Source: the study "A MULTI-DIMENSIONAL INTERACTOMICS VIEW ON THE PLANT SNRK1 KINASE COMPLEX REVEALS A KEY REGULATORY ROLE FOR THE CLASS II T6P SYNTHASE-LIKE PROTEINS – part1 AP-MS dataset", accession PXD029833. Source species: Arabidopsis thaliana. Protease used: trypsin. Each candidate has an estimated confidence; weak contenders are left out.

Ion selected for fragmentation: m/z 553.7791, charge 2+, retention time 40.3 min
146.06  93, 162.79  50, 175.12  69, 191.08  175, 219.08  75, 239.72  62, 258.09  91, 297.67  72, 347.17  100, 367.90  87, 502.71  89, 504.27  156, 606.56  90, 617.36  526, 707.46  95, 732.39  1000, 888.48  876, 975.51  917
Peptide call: MSGVDLELSR (0.99)
Formula: C45H79N13O17S
Calculated monoisotopic mass: 1105.5438 Da
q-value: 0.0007
Precursor neutral mass: 1105.544 Da
Order not shown by the fragments: G3-V4, E7-S9
Interpreted peaks:
y(1) 175.12
a(2) 191.08
b(2) 219.08
b(3)-H2O 258.09
y(4) 504.27
y(5) 617.36
y(6) 732.39
y(8) 888.48
y(9) 975.51